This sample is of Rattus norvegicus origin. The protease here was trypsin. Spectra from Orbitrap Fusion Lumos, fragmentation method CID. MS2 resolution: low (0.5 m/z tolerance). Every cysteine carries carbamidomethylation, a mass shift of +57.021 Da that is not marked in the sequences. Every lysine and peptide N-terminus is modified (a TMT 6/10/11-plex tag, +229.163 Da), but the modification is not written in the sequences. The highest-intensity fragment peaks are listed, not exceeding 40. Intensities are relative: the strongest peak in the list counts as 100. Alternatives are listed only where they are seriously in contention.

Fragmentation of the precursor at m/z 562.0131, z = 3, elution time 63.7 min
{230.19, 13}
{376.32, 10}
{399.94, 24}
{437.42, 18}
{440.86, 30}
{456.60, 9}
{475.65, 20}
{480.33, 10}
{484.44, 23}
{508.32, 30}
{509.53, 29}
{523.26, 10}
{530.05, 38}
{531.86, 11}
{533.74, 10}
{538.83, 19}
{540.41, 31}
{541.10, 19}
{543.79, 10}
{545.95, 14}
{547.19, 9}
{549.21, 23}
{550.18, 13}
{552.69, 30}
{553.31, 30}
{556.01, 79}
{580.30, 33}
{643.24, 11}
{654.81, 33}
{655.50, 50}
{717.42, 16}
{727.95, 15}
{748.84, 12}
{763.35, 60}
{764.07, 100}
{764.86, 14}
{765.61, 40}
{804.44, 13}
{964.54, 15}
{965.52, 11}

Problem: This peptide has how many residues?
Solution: 9 amino acid residues.

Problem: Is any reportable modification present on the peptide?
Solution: No reportable modification.

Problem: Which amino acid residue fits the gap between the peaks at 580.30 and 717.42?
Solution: Gap 137.12: histidine (H), residue mass 137.06.

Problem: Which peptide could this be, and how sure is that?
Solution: GKVHSHGFK, 98%

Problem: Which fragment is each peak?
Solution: p-H2O 3+ 556.01; y3 580.30; b8 2+ 654.81; b6 2+ 553.31; b4 2+ 440.86; b5 2+ 484.44; y4 717.42; y5 804.44; y1 376.32; b6-H2O 2+ 543.79; y2 523.26